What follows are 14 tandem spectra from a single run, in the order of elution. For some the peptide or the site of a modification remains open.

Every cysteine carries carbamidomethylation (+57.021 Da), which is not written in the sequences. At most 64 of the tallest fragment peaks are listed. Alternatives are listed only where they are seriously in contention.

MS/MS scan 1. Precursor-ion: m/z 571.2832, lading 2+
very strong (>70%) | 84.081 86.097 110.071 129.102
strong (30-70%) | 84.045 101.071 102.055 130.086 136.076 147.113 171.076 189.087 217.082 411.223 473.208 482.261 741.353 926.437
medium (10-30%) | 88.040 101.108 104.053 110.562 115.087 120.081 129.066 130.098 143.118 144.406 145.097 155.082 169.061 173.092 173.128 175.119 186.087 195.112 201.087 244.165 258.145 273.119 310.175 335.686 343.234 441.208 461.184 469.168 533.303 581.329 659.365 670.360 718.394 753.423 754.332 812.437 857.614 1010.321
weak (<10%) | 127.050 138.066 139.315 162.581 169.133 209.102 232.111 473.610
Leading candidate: no confident match

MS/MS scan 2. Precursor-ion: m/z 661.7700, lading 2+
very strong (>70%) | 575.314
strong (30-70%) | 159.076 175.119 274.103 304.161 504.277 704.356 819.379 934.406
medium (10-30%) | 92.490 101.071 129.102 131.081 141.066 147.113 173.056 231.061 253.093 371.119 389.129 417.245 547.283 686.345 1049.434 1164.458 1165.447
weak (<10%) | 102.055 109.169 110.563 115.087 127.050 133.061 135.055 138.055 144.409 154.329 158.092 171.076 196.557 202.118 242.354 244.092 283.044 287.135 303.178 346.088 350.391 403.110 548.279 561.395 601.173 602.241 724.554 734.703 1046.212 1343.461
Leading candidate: TGDDDDEASIER 0.99
PTMs: none
Matched intensity: 71%
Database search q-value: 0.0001
Fragment annotation:
  102.055 Imm-E
  131.081 a2
  141.066 b2-H2O
  158.092 y1-NH3
  159.076 b2
  173.056 int GD
  175.119 y1
  231.061 int DD
  274.103 b3
  287.135 y2-NH3
  304.161 y2
  346.088 int DDD
  371.119 b4-H2O
  389.129 b4
  403.110 int GDDD
  417.245 y3
  504.277 y4
  575.314 y5
  601.173 b6-H2O
  602.241 y11-H2O^2
  686.345 y6-H2O
  704.356 y6
  819.379 y7
  934.406 y8
  1049.434 y9
  1164.458 y10

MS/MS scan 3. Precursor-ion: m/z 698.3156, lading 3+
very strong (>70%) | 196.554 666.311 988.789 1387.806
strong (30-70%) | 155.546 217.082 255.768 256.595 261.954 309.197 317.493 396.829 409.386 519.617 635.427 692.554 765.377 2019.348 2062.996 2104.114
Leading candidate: no peptide assigned

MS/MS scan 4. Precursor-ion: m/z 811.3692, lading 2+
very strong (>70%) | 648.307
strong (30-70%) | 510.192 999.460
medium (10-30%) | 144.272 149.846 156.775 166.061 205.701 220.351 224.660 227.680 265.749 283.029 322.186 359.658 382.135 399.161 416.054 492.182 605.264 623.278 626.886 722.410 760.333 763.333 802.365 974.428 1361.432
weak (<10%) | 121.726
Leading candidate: no reliable match

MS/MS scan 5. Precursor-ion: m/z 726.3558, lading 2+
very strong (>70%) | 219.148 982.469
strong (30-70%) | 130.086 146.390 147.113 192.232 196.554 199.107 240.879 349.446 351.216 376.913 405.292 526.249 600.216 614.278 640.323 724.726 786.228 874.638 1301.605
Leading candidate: unidentified

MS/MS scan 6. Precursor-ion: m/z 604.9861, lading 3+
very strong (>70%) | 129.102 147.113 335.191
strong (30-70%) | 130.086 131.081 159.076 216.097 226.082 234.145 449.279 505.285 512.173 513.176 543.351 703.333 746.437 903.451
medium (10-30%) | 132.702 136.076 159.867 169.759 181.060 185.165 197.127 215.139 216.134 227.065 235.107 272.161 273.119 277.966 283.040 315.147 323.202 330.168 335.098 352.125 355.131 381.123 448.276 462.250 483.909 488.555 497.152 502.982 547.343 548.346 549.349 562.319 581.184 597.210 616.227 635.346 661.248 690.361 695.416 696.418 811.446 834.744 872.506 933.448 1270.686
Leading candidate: SASQGIPYHSEIPVSLK 0.85
PTMs: none
Matched intensity: 29%
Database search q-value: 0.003
Fragment annotation:
  129.102 y1-H2O
  130.086 y1-NH3
  131.081 a2
  136.076 Imm-Y
  147.113 y1
  159.076 b2
  215.139 y4-NH3^2
  273.119 int SQG
  330.168 int SEI
  505.285 y9^2
  543.351 y5
  635.346 y11^2
  872.506 y8

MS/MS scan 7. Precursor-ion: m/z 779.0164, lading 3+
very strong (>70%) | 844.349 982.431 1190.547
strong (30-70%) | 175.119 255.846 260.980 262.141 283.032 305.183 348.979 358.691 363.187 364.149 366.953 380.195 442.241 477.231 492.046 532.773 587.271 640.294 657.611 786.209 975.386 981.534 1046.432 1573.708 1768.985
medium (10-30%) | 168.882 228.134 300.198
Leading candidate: YVIHEFEGTGGVAMGM[Oxidation]YNTDK 0.90
PTMs: oxidation on M16
Matched intensity: 47%
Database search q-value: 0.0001
Fragment annotation:
  228.134 int GVA
  262.141 y2
  363.187 y3
  380.195 int IHE
  477.231 y4
  640.294 y5
  844.349 y7
  975.386 y8
  982.431 y9-CH4SO
  1046.432 y9
  1190.547 b11

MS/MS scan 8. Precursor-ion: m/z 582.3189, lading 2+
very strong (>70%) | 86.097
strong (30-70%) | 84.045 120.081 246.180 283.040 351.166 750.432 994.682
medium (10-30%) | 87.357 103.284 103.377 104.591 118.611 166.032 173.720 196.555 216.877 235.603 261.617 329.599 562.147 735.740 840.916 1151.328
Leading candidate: ENGLYLIDVK 0.55
Fragment annotation:
  84.045 Imm-E-H2O
  86.097 Imm-L/I
  246.180 y2
  750.432 y6

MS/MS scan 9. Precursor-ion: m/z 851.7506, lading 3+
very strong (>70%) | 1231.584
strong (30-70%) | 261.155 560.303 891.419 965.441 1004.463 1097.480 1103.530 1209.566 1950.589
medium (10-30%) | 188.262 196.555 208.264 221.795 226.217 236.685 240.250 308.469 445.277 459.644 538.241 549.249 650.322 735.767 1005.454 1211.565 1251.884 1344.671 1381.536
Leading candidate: GHLDNISNNMLIGAVNSENDAINK 0.90
PTMs: none
Matched intensity: 47%
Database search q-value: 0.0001
Fragment annotation:
  261.155 y2
  445.277 y4
  560.303 y5
  650.322 b6
  965.441 b9
  1004.463 y9
  1103.530 y10
  1209.566 b11
  1231.584 y12
  1344.671 y13

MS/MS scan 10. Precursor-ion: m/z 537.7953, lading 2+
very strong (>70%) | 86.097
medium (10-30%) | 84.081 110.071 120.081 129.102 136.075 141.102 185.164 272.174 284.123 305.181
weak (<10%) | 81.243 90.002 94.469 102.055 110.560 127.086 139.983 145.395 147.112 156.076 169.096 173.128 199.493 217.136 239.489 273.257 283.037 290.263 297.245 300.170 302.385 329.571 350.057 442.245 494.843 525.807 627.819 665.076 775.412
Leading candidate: no confident match

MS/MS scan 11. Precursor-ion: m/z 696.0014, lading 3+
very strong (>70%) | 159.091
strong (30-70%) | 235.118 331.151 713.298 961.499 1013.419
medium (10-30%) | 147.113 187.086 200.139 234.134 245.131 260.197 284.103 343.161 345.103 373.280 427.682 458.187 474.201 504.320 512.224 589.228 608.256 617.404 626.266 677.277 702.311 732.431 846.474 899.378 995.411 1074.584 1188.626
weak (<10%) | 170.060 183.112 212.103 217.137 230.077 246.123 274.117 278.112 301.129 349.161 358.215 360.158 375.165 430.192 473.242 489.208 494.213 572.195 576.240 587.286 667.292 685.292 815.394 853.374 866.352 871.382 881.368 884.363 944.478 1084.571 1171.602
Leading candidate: unidentified
Some peaks fit a peptide that may have been co-isolated: HPNYNSWNIDNDIMLIK [z=3] - y1 147.113, b2 235.118, y2 260.197, b3 349.161, y3 373.280, y4 504.320, b4 512.224, y5 617.404, b5 626.266, b6 713.298, y6 732.431, y7 846.474, b7 899.378, y8 961.499, b8 1013.419, y9 1074.584, y10 1188.626

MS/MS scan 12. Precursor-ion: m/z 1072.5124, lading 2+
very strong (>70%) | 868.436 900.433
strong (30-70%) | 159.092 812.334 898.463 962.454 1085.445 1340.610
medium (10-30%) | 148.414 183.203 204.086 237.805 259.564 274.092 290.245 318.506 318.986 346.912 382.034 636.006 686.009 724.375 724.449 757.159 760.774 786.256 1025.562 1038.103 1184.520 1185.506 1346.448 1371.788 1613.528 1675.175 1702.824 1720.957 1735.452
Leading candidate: no peptide assigned

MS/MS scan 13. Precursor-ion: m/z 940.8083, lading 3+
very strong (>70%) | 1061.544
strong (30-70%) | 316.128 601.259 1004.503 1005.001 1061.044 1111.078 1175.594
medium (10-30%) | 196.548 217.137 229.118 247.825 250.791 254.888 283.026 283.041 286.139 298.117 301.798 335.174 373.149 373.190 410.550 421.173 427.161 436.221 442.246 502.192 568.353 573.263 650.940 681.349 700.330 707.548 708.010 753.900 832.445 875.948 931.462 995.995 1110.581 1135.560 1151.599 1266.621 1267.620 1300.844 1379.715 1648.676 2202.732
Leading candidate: VGEWEVIQESGTTLRPMFGPGLTGMK 0.90
PTMs: none
Matched intensity: 53%
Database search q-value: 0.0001
Fragment annotation:
  286.139 b3
  335.174 y3
  373.149 int GEW
  436.221 y4
  502.192 int GEWE
  573.263 a5
  601.259 b5
  700.330 b6
  832.445 y16^2
  875.948 y17^2
  931.462 y18-H2O^2
  995.995 y19-NH3^2
  1004.503 y19^2
  1005.001 y19^2 M+1
  1061.044 y20^2
  1061.544 y20^2 M+1
  1110.581 y21^2
  1111.078 y21^2 M+1
  1135.560 y11

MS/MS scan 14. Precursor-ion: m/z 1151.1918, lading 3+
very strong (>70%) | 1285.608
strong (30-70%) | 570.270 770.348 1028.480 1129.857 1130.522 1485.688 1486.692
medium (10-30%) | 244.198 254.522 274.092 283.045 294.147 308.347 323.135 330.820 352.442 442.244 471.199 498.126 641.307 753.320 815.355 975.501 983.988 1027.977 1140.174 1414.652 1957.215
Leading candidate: no reliable match

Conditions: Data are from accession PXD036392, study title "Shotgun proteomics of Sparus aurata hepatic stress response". Sampled organism(s): Sparus aurata. Label-free shotgun proteomics of gilthead seabream liver to characterise the hepatic stress response. Three separate trials (overcrowding, repeated net handling with air exposure, and hypoxia) each compared a control group with a challenged group in triplicate tanks, with two fish sampled per tank. Sample details: material: liver; trial: overcrowding; time: 54 days. The digesting enzyme was trypsin. These spectra were measured on Q Exactive.